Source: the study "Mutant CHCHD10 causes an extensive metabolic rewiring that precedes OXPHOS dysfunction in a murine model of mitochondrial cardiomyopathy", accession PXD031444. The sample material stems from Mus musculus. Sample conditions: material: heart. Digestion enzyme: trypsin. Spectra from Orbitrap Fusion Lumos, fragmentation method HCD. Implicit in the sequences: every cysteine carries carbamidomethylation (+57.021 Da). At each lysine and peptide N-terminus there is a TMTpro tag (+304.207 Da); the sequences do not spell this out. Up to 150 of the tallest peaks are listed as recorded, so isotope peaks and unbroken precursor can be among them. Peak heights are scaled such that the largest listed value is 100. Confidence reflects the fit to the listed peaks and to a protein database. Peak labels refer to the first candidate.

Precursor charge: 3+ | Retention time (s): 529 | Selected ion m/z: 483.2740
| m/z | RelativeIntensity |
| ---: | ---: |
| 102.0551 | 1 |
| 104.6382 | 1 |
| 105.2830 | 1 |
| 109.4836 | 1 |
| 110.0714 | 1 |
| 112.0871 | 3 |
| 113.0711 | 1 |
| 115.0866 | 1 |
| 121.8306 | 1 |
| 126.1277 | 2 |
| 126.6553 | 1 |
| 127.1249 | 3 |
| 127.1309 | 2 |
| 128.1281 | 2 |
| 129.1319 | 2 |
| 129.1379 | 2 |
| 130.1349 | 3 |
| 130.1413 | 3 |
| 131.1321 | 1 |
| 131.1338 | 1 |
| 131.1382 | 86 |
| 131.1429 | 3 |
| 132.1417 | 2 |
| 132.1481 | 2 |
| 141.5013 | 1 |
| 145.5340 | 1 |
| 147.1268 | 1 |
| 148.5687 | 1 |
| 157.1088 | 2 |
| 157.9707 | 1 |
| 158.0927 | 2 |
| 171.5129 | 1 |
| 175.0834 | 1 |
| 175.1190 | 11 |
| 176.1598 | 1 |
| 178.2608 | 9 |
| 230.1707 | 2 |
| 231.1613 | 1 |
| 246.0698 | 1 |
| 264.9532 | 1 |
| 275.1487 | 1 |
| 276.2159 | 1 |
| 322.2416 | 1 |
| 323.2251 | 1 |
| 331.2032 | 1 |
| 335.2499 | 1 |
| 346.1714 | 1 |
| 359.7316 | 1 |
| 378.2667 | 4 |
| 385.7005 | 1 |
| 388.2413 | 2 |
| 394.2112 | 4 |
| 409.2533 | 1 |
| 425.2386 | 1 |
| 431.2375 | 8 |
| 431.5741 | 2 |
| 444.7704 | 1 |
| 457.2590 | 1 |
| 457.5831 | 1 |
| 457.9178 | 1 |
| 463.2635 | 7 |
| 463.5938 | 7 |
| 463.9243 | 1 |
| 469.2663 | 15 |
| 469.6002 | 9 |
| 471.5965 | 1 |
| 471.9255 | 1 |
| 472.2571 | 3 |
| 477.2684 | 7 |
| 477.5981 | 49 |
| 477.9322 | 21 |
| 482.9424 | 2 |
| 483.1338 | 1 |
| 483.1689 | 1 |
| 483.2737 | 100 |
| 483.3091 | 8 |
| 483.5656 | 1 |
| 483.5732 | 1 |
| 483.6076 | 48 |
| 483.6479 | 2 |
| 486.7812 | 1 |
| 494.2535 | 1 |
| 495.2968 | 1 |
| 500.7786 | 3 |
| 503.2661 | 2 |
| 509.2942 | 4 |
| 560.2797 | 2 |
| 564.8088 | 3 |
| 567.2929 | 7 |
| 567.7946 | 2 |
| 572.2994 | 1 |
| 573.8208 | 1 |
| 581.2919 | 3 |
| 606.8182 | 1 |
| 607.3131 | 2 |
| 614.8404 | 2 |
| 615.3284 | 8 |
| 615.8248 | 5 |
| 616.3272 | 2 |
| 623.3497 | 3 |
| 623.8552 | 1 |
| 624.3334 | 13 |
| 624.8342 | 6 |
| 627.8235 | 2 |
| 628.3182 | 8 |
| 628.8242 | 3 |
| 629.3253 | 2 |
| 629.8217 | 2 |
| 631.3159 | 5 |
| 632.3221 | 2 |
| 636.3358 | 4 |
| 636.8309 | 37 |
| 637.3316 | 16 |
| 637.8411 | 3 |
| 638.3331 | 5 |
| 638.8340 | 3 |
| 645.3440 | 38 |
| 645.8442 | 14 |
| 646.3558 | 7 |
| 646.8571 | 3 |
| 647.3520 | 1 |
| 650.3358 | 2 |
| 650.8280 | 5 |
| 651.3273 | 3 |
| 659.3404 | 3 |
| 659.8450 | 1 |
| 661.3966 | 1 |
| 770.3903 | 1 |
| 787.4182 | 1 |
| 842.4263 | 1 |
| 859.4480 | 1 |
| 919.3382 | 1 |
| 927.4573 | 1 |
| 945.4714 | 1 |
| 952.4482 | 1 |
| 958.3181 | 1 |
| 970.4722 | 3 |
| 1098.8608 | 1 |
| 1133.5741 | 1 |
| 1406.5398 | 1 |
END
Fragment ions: 175.1190 = y1; 431.2375 = y3; 560.2797 = y4; 631.3159 = y5; 787.4182 = y6; 394.2112 = y6 2+; 494.2535 = y8 2+; 231.1613 = b1 2+; 661.3966 = b3; 331.2032 = b3 2+; 409.2533 = b4 2+; 444.7704 = b5 2+; 509.2942 = b6 2+; 157.1088 = y1-H2O; 158.0927 = y1-NH3; 770.3903 = y6-NH3; 385.7005 = y6-NH3 2+; 970.4722 = y8-NH3; 500.7786 = b6-NH3 2+; 564.8088 = b7-NH3 2+; 477.2684 = precursor-H2O 3+; 477.5981 = precursor-NH3 3+; 483.2737 = precursor 3+; 102.0551 = E immonium; 112.0871 = R-NH3 immonium; 126.1277 = reporter ion; 127.1249 = reporter ion; 127.1309 = reporter ion; 128.1281 = reporter ion; 129.1319 = reporter ion; 129.1379 = reporter ion; 130.1349 = reporter ion; 130.1413 = reporter ion; 131.1321 = reporter ion; 131.1338 = reporter ion; 131.1382 = reporter ion; 131.1429 = reporter ion; 132.1417 = reporter ion; 132.1481 = reporter ion; 477.9322 = precursor-NH3 3+ isotope; 632.3221 = y5 isotope
Top candidate: RAERAEQQR, 99%
Modified residues: only the fixed ones
Chemical formula: C52[13C]7H103N21[15N]2O19
Calculated monoisotopic mass: 1446.7976 Da
Precursor error: +1.8 ppm
Intensity explained: 48%
Observed mass: 1446.800 Da
Residues the ladder does not order: A2-E3